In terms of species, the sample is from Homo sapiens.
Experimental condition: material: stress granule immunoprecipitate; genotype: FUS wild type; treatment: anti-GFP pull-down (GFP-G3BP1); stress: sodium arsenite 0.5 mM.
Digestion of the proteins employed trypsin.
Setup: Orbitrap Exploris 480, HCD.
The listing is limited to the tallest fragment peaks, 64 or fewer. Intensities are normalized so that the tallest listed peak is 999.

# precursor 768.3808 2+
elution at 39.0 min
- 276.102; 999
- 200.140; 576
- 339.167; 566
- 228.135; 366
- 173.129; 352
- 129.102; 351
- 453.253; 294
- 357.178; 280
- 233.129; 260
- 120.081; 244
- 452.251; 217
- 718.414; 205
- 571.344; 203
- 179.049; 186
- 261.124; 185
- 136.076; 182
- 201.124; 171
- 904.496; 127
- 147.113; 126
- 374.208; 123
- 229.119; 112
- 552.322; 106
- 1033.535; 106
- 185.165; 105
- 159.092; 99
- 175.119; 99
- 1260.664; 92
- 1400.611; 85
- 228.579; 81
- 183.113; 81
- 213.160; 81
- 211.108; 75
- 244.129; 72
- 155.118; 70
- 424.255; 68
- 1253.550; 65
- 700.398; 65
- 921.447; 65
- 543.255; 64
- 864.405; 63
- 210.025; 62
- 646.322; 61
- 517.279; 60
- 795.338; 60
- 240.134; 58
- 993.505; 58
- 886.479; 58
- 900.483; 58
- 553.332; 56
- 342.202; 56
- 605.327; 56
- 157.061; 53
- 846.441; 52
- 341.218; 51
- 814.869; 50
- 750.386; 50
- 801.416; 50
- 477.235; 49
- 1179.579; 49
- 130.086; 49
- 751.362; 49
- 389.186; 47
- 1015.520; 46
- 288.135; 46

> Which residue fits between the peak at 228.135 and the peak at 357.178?
Spacing 129.043 -> glutamate (E), residue mass 129.043.

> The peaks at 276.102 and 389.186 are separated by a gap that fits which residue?
The separation is 113.084, consistent with leucine or isoleucine (L/I) at residue mass 113.084.

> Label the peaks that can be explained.
y1 +C(+57.02) 179.05, y2 +P 276.10, y3 +L 389.19, y4 +K 517.28, y5 +E 646.32, y7 +SI 846.44, y8 +F 993.51, y9 +W 1179.58, b2 +NI 228.14, b3 +E 357.18, b4 +W 543.26, b10 1260.66, b2-17 211.11, b3-18 339.17, a2 200.14, int(SI-28) 173.13, int(SI-18) 183.11, int(SI) 201.12, int(FSIE) 477.24, imm F 120.08, imm W 159.09

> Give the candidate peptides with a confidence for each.
NIEWFSIEKLPC(+57.02)
Reliability: confident, 99%
Lower-ranked matches: none found

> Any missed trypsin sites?
The sequence shows 1: after K9.

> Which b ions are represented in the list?
b2, b3, b4 and b10.

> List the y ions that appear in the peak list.
y1, y2, y3, y4, y5, y7, y8 and y9.

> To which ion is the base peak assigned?
For m/z 276.102, the assignment is y2: the last 2 residues (PC), charge 1+.